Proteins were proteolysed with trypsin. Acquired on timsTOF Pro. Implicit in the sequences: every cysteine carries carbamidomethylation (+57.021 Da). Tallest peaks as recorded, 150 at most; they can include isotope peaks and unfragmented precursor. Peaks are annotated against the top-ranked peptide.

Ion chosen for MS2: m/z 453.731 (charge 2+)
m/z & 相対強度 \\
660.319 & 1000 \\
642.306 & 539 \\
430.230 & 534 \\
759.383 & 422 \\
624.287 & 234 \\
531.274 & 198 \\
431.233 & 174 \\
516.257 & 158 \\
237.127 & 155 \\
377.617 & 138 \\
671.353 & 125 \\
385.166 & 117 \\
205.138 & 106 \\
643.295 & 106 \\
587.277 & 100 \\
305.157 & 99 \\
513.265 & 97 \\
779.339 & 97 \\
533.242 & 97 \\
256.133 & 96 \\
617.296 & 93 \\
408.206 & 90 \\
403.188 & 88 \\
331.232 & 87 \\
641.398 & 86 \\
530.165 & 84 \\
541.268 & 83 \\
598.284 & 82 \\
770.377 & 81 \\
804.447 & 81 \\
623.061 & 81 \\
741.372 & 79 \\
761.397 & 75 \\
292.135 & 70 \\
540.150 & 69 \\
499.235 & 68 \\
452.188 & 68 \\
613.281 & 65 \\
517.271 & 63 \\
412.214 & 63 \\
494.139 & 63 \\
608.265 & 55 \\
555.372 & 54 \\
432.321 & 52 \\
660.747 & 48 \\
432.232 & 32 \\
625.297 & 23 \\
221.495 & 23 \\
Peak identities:
* 430.230 = y(4)+
* 531.274 = y(5)+
* 660.319 = y(6)+
* 759.383 = y(7)+
* 412.214 = y(4)-H2O+
* 513.265 = y(5)-H2O+
* 642.306 = y(6)-H2O+
* 643.295 = y(6)-NH3+
* 741.372 = y(7)-H2O+
* 431.233 = y(4)+ isotope
* 432.232 = y(4)+ 2nd isotope
Best candidate: FVETPEGK (secure)
Modified residues: none
Formula: C41H63N9O14
Theoretical neutral mass: 905.4494 Da
Explained intensity: 50%
Bonds covered: 4 of 7